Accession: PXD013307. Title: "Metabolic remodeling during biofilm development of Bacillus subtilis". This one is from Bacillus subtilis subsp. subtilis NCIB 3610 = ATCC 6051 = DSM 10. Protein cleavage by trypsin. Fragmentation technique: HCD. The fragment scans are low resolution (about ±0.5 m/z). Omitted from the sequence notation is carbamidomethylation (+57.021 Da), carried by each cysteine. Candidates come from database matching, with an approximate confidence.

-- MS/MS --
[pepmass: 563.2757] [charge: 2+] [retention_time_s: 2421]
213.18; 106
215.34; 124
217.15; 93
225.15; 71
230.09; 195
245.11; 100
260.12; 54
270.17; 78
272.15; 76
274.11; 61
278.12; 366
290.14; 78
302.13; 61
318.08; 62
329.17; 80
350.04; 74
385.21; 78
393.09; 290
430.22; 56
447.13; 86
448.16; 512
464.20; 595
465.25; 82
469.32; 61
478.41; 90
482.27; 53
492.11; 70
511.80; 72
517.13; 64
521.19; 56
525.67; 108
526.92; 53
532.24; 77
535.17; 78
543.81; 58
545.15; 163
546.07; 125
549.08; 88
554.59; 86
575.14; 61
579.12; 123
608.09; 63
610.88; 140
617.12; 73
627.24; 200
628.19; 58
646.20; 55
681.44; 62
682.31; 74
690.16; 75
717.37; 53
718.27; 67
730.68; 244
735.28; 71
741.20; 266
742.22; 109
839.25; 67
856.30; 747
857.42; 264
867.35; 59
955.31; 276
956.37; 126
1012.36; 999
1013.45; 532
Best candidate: LGVDNYWMK 99%
Molecular formula: C52H76N12O14S; Mass error: +3.9 ppm; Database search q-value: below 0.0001; Protein: Choline-binding protein (opuBC, Q45462); Protein's organism: Bacillus subtilis; Observed mass: 1124.537 Da; Stretches of unproven order: M8-K9
Fragment matches: {"260.12": "y2-H2O", "270.17": "b3", "278.12": "y2", "385.21": "b4", "447.13": "y3-NH3", "464.20": "y3", "465.25": "y3 iso1", "478.41": "y7^2+", "627.24": "y4", "628.19": "y4 iso1", "741.20": "y5", "742.22": "y5 iso1", "839.25": "y6-NH3", "856.30": "y6", "857.42": "y6 iso1", "955.31": "y7", "956.37": "y7 iso1", "1012.36": "y8", "1013.45": "y8 iso1"}